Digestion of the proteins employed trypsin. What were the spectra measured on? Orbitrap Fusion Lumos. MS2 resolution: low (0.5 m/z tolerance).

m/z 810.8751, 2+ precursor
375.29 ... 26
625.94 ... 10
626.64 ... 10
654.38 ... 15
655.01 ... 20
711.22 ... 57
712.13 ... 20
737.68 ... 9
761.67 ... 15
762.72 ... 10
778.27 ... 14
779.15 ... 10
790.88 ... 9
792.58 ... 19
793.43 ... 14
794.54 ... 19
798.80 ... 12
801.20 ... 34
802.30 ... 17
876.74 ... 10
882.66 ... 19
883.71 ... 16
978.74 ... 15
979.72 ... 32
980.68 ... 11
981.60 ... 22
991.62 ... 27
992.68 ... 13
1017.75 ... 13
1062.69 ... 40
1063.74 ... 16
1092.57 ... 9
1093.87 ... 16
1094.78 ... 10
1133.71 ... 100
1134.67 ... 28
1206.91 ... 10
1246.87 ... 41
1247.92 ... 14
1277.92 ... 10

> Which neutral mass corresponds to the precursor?
1619.736 Da [(m/z − 1.00728) × 2].

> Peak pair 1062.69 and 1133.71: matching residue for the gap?
Gap: 71.02 | Match: alanine (A) | Residue mass: 71.04

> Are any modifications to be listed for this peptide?
Modified: yes (oxidation on M1).

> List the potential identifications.
M(+15.99)NLIAADDLDDAAEK
Assignment confidence: high, 99%

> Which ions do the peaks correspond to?
761.67 = y7 | 876.74 = y8 | 991.62 = y9 | 1062.69 = y10 | 1133.71 = y11 | 1246.87 = y12 | 737.68 = y14²⁺ | 375.29 = b3 | 992.68 = y9 isotope | 1063.74 = y10 isotope | 1134.67 = y11 isotope | 1247.92 = y12 isotope

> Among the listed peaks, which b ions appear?
b3.

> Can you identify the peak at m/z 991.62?
m/z 991.62 is identified as y9, representing the last 9 residues (DDLDDAAEK), charge 1+.

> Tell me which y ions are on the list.
y7, y8, y9, y10, y11, y12 and y14.